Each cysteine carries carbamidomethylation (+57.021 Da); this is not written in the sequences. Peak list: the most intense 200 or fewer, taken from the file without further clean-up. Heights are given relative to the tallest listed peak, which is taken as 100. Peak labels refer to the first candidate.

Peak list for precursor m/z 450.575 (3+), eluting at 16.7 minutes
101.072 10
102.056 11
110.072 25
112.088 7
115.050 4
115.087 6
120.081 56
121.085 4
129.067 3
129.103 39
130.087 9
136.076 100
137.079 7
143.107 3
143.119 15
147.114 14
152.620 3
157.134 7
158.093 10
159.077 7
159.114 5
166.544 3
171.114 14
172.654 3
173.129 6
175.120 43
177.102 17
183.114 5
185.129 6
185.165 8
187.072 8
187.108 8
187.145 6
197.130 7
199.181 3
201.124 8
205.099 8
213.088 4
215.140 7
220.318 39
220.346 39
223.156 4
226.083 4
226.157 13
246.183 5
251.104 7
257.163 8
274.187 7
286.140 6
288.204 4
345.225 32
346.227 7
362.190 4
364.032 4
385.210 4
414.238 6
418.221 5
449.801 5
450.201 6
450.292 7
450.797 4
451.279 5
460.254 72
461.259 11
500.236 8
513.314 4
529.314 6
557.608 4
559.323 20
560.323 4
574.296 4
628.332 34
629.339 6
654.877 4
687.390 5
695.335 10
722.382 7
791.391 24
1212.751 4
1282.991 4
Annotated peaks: {"175.120": "y1 +R", "274.187": "y2 +V", "345.225": "y3 +A", "460.254": "y4 +D", "559.323": "y5 +V", "722.382": "y6 +Y", "226.157": "b2 +KP", "414.238": "b4 +TS", "513.314": "b5 +V", "628.332": "b6 +D", "791.391": "b7 +Y", "158.093": "y1-NH3", "257.163": "y2-NH3", "143.119": "internal-AV-CO", "159.077": "internal-DA-CO", "159.114": "internal-SV-CO", "171.114": "internal-AV", "187.072": "internal-DA", "187.108": "internal-SV", "286.140": "internal-PTS", "385.210": "internal-PTSV", "500.236": "internal-PTSVD", "112.088": "imm. R-NH3", "136.076": "imm. Y", "137.079": "imm. Y 13C", "346.227": "y3 13C", "461.259": "y4 13C", "560.323": "y5 13C", "629.339": "b6 13C"}
Best hit: KPTSVDYVDAVR
Confidence: 0.99
PTMs: none; Formula: C59H96N16O20; Monoisotopic mass: 1348.6987 Da; Matched intensity: 51%; Cleavages seen: 9 of 11; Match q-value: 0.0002; Source protein: Putative transmembrane protein (BN1205_103520, B9PP39); Protein positions: 317-328; Observed mass: 1348.703 Da

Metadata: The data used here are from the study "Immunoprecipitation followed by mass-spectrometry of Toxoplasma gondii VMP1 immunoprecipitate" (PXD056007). Sampled organism(s): Toxoplasma gondii RH. Conditions of this sample: strain: RH TIR1; material: tachyzoites grown in human foreskin fibroblasts; genotype: VMP1 auxin-inducible degron, HA-tagged; treatment: no auxin (IAA); time: 48 h post-infection; extract: anti-HA immunoprecipitate. Proteolytic enzyme: trypsin. Spectra were acquired by HCD fragmentation; the instrument was Q Exactive HF.